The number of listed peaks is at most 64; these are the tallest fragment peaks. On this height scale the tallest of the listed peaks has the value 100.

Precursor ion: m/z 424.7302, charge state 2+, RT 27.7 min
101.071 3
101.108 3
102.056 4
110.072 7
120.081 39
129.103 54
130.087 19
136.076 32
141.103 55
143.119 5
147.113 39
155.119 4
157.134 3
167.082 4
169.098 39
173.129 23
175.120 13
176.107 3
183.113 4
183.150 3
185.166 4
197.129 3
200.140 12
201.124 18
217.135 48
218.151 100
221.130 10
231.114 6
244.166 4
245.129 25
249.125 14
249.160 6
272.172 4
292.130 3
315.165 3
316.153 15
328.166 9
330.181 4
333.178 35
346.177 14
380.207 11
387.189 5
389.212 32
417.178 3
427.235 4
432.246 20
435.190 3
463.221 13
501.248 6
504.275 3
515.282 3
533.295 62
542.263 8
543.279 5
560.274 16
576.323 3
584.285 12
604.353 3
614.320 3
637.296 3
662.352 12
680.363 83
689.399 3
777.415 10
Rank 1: APFTVDAK (prob. 99%)
Theoretical neutral mass: 847.4440 Da; Precursor error: +2.2 ppm; Share of listed intensity explained: 81%; Backbone bonds with an ion: 7 of 7; Order not fixed by the main ion series: none
Assignments:
mz,ion
101.108,imm K
120.081,imm F
129.103,y1-H2O
130.087,y1-NH3
141.103,a2
147.113,y1
169.098,b2
200.140,y2-H2O
201.124,y2-NH3
217.135,int. PF-CO
218.151,y2
221.130,int. FT-CO
231.114,int. FT-H2O
245.129,int. PF
249.125,int. FT
315.165,y3-H2O
316.153,y3-NH3
328.166,int. PFT-H2O
333.178,y3
346.177,int. PFT
380.207,y7-H2O++
387.189,int. TVDA
389.212,y7++
432.246,y4
463.221,int. FTVD
515.282,y5-H2O
533.295,y5
560.274,int. PFTVD
662.352,y6-H2O
680.363,y6
777.415,y7

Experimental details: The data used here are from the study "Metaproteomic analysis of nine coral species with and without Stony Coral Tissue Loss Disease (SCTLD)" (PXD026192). Sample details: organism: Pseudodiploria clivosa; material: coral nubbin (tissue with skeleton). The digest was prepared with trypsin. Run on Orbitrap Fusion Lumos.